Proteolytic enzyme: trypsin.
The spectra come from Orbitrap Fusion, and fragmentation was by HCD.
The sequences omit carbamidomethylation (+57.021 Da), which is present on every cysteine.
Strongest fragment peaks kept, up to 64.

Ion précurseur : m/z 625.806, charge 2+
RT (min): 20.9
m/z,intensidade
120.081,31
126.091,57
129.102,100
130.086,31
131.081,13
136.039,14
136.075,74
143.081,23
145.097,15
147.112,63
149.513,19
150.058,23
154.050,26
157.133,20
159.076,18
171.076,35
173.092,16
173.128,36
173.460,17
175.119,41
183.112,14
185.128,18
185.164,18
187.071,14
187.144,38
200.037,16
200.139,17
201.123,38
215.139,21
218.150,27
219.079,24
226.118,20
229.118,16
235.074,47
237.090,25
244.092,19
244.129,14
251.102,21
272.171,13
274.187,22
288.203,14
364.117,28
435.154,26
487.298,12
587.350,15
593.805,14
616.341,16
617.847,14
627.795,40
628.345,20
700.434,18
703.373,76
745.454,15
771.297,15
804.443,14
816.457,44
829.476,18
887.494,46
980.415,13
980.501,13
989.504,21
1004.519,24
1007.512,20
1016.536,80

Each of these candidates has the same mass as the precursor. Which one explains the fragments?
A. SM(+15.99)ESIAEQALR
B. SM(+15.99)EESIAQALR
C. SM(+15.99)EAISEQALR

C fits best. Matched b and y ion counts: 8 for A, 7 for B and 11 for C.

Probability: 99%
Explained peaks: b2-CH4SO 171.08; y1 175.12; b2 235.07; y2 288.20; b3 364.12; b4 435.15; y4 487.30; prec-CH4SO^2+ 593.81; y5 616.34; y6 703.37; y7 816.46; y8 887.49; y9 1016.54